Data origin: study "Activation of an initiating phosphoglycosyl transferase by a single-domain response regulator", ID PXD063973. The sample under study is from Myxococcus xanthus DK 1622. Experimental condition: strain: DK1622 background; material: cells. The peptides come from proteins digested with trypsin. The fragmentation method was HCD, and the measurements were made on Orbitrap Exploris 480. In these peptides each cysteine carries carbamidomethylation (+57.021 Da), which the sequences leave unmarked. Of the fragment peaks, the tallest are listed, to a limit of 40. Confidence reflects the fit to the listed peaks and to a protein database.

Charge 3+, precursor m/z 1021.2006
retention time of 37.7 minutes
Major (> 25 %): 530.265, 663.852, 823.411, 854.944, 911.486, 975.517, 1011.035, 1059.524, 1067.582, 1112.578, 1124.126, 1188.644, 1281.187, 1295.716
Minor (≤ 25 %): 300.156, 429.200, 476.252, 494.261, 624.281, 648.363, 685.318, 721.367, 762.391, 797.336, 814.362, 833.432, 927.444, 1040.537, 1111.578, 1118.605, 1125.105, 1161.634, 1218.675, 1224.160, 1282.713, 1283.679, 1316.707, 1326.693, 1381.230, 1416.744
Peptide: DIAEANAELLAQLPGIDPARIPSMQEAAR at M+1
Match confidence: very likely
Competing matches: none close
Modified residues: none; Molecular formula: C131H218N38O44S; Theoretical neutral mass: 3059.5710 Da; Share of listed intensity explained: 64%; Bonds covered: 14 of 28; Measured neutral mass: 3060.580 Da (M+1 peak); Residues the ladder does not order: D1-I2, P14-I16, P18-R29
Ions assigned: y12+ at 1326.693, y12++ at 663.852, y13++ at 721.367, y16++ at 854.944, y17++ at 911.486, y18++ at 975.517, y19++ at 1011.035, y20++ at 1067.582, y21++ at 1124.126, y22++ at 1188.644, y23++ at 1224.160, y24++ at 1281.187, y25++ at 1316.707, y26++ at 1381.230, y27++ at 1416.744, b3+ at 300.156, b4+ at 429.200, b7+ at 685.318, b8+ at 814.362, b9+ at 927.444, b10+ at 1040.537, b11+ at 1111.578, b8-NH3+ at 797.336, b11+ isotope at 1112.578